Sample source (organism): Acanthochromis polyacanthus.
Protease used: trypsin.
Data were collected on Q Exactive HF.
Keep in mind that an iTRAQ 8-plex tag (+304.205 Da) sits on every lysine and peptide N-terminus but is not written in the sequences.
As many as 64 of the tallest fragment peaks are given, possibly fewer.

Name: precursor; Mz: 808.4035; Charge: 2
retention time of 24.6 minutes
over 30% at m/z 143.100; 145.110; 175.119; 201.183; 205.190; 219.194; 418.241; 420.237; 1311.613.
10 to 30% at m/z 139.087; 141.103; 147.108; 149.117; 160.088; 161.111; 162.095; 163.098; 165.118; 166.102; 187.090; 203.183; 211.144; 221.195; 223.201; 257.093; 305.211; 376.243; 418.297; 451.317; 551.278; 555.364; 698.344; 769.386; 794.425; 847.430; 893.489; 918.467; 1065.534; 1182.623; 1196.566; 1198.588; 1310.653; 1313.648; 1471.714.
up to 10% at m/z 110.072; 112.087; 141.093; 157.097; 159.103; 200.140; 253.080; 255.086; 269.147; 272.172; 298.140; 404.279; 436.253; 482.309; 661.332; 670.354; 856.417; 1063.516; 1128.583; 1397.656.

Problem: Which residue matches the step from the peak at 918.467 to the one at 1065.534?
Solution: A difference of 147.067 is observed; it matches phenylalanine (F), residue mass 147.068.

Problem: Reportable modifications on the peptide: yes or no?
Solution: No modification to report.

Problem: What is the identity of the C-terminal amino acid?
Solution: The residue is arginine (R).

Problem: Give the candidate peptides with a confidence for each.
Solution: DMFASVGADGSVR (prob. 99%)

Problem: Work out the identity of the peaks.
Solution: y1 175.119, y4 418.241, y7 661.332, y9 847.430, y10 918.467, y11 1065.534, y12 1196.566, b1 420.237, b2 551.278, b3 698.344, b4 769.386, b5 856.417, b9 1198.588, a3 670.354, imm(R-NH3) 112.087, cleaved tag 305.211

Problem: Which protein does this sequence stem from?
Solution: DDB1- and CUL4-associated factor 7 (A0A3Q1GJZ2), residues 190 to 202; it is shared, with other genes numbering 1.

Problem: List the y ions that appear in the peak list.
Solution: y1, y4, y7, y9, y10, y11 and y12.

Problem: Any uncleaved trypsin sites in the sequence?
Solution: Count: 0.

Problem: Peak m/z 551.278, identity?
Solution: The annotation at m/z 551.278 is b2, which stands for the first 2 residues (DM), charge 1+.